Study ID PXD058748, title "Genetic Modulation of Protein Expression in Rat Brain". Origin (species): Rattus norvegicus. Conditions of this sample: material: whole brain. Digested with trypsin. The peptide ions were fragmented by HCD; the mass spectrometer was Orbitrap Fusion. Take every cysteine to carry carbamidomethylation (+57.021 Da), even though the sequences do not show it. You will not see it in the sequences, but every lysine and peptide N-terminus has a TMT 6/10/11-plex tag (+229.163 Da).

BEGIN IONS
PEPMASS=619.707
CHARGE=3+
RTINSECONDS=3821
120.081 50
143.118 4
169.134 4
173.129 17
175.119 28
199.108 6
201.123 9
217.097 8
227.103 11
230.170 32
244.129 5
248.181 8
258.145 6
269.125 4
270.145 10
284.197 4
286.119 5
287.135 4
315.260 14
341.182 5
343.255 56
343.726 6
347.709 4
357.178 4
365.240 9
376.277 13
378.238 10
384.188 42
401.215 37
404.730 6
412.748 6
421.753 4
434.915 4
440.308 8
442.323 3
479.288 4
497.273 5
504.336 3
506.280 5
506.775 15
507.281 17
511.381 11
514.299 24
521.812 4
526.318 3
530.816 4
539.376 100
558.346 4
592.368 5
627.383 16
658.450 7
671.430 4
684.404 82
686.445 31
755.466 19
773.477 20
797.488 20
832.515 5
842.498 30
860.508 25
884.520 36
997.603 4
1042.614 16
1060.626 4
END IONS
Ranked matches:
1. LPVFSSLSLGLLPER, probability 99%
Mods: only the fixed ones; Molecular formula: C84[13C]4H146N19[15N]O23; Calculated mass: 1856.0974 Da; Backbone bonds with an ion: 13 of 14; Protein match: Family with sequence similarity 171, member A1 (Fam171a1, A0ABK0M7I5); Observed mass: 1856.099 Da; Order not fixed by the main ion series: P13-E14
Peak identities: 120.081 (imm F); 173.129 (internal SL-CO); 175.119 (y(1)); 199.108 (internal PE-CO); 201.123 (internal SL); 227.103 (internal PE); 230.170 (intact tag); 258.145 (internal SLG); 284.197 (internal LGL); 287.135 (y(2)-NH3); 315.260 (a(1)); 343.255 (b(1)); 384.188 (y(3)-NH3); 401.215 (y(3)); 440.308 (b(2)); 497.273 (y(4)-NH3); 511.381 (a(3)); 514.299 (y(4)); 539.376 (b(3)); 627.383 (y(5)); 658.450 (a(4)); 684.404 (y(6)); 686.445 (b(4)); 755.466 (b(5)-H2O); 773.477 (b(5)); 797.488 (y(7)); 832.515 (a(6)); 842.498 (b(6)-H2O); 860.508 (b(6)); 884.520 (y(8)); 997.603 (y(9)); 1042.614 (b(8)-H2O); 1060.626 (b(8))